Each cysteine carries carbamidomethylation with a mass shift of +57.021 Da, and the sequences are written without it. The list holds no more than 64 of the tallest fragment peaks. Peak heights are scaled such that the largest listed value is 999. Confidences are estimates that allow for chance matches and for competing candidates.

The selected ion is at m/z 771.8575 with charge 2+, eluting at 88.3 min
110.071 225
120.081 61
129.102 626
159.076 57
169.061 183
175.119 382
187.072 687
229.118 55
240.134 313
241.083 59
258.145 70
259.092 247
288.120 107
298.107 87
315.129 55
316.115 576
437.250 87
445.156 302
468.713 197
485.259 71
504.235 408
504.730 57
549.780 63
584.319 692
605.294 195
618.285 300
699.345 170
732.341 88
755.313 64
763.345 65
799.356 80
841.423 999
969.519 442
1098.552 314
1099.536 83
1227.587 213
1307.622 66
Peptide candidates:
- (+42.01)-SGEEEKAADFYVR 99%
Precursor mass error: +0.4 ppm
Matched intensity: 74%
Backbone bonds with an ion: 9 of 12
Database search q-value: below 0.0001
Taxon: Caenorhabditis elegans
Precursor neutral mass: 1541.700 Da
Order not fixed by the main ion series: S1-G2, Y11-V12
Fragment ions:
110.071 225 ?
120.081 61 F immonium
129.102 626 ?
159.076 57 a_2
169.061 183 b_2-H2O
175.119 382 y_1
187.072 687 b_2
229.118 55 ?
240.134 313 int(EK-H2O)
241.083 59 int(EE-H2O)
258.145 70 int(EK)
259.092 247 int(EE)
288.120 107 a_3
298.107 87 b_3-H2O
315.129 55 ?
316.115 576 b_3
437.250 87 y_3
445.156 302 b_4
468.713 197 ?
485.259 71 y_8^2
504.235 408 ?
504.730 57 ?
549.780 63 y_9^2
584.319 692 y_4
605.294 195 y_10-H2O^2
618.285 300 ?
699.345 170 y_5
732.341 88 ?
755.313 64 b_7-H2O
763.345 65 precursor-NH3^2
799.356 80 ?
841.423 999 y_7
969.519 442 y_8
1098.552 314 y_9
1099.536 83 ?
1227.587 213 y_10
1307.622 66 ?

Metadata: Taxon: Caenorhabditis elegans. Experimental condition: material: whole animals, neuronal proteins labelled by TurboID; genotype: pan-neuronal pkc-1(A160E) gain of function; pan-neuronal TurboID; time: young adult; extract: streptavidin-enriched proteins, total peptides. Protease used: trypsin. MS2 spectra: HCD, acquired on Q Exactive HF.